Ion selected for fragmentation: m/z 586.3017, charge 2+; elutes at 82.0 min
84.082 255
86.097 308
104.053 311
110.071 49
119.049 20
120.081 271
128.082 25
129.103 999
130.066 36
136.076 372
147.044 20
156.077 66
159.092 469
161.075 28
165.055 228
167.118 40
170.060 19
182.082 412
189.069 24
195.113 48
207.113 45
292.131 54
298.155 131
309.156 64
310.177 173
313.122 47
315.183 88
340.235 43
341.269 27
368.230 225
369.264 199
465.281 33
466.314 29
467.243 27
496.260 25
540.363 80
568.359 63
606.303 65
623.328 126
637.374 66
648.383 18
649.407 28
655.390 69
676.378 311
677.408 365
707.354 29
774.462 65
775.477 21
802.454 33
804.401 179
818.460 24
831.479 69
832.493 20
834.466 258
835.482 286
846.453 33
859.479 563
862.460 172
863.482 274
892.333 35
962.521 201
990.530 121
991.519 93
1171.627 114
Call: RLQGISFGMY, very high, 99%
Modified residues: none
Calculated mass: 1170.5856 Da
Precursor error: +2.8 ppm
Explained intensity: 35%
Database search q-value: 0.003
Protein match: DNA-directed RNA polymerase I subunit RPA1 (POLR1A, O95602)
Protein's organism: Homo sapiens
Observed mass: 1170.589 Da
Residues the ladder does not order: R1-I5
Interpreted peaks: 86.097 [imm. L/I]; 104.053 [imm. M]; 120.081 [imm. F]; 136.076 [imm. Y]; 182.082 [y1]; 292.131 [int SFG]; 313.122 [y2]; 540.363 [a5]; 568.359 [b5]; 637.374 [b6-H2O]; 655.390 [b6]; 774.462 [a7]; 802.454 [b7]; 831.479 [a8]; 859.479 [b8]; 962.521 [a9]; 990.530 [b9]
Likely interfering peptide: RVLPPNWKY, 2+, precursor 586.83. Ions: 310.177 [y2]; 369.264 [b3]; 466.314 [b4]; 496.260 [y3]; 677.408 [b6]; 707.354 [y5]; 804.401 [y6]

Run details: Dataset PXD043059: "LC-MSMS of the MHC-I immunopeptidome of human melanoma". Sample source (organism): Homo sapiens. Experimental condition: extract: MHC class I immunoprecipitated peptides. The experiment did not involve protease digestion of the sample. Instrument: orbitrap.